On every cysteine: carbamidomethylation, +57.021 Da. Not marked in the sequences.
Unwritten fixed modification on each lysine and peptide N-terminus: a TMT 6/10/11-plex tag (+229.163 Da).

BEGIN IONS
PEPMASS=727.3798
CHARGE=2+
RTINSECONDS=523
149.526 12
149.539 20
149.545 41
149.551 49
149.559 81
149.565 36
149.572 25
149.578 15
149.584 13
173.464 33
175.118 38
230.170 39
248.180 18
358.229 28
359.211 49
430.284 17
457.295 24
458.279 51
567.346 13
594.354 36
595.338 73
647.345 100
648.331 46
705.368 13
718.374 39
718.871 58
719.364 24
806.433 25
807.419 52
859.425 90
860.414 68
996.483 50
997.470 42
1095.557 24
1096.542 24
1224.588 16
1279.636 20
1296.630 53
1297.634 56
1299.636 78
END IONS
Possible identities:
#1 QVHPDTGISN[Deamidated]R (moderate, 65%)
#2 Q[Deamidated]VHPDTGISNR (very weak, 30%)
Too few site-determining ions to place the modification firmly.
Source protein: Histone H2B (CTHT_0048210, G0SAY2)
Neutral mass: 1452.745 Da
Ion assignments, assuming the first:
* 860.414 = y8
* 718.871 = parent-17^2
* 648.331 = y6
* 997.470 = y9
* 718.374 = parent-18^2
* 230.170 = tag ion
* 175.118 = y1
* 594.354 = b3
* 358.229 = b1
* 806.433 = b5
* 457.295 = b2
* 1096.542 = y10
* 1279.636 = b10

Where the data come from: Sample from Thermochaetoides thermophila. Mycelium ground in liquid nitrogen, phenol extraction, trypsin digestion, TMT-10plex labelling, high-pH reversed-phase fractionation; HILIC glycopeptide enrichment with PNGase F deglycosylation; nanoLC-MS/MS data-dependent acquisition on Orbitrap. The proteins underwent trypsin digestion. Precursors were fragmented using HCD; instrument: Q Exactive Plus.